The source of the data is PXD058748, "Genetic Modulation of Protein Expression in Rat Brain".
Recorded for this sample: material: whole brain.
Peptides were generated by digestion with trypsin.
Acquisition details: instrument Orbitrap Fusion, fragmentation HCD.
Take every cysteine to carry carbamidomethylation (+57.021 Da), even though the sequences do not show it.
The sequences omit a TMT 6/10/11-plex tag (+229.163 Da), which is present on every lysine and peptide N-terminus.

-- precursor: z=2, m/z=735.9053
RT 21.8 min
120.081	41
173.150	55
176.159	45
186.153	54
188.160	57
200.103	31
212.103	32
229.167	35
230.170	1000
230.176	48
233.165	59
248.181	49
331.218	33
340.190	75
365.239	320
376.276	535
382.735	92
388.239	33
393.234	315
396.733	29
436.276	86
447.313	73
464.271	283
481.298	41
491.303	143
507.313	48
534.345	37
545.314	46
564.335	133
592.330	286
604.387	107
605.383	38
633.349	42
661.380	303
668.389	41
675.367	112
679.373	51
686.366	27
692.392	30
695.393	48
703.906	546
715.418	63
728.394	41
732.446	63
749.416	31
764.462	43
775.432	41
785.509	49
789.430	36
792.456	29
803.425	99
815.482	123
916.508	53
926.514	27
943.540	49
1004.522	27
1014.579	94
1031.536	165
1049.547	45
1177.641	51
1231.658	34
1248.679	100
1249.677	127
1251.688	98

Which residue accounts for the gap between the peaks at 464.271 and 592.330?
Observed difference: 128.059. Matching residue: glutamine (Q). Residue mass: 128.059.

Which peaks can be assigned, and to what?
230.170 cleaved tag
365.239 a1
376.276 y1
393.234 b1
436.276 a2
464.271 b2
491.303 y2
564.335 a3
592.330 b3
604.387 y3
675.367 b4-64
703.906 prec-64(2+)
715.418 y4-17
732.446 y4
803.425 b5-64
815.482 y5-64
916.508 b6-64
943.540 y6-64
1014.579 y7-64
1031.536 b7-64

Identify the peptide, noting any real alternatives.
YAQM[Oxidation]QLDK, probability 99%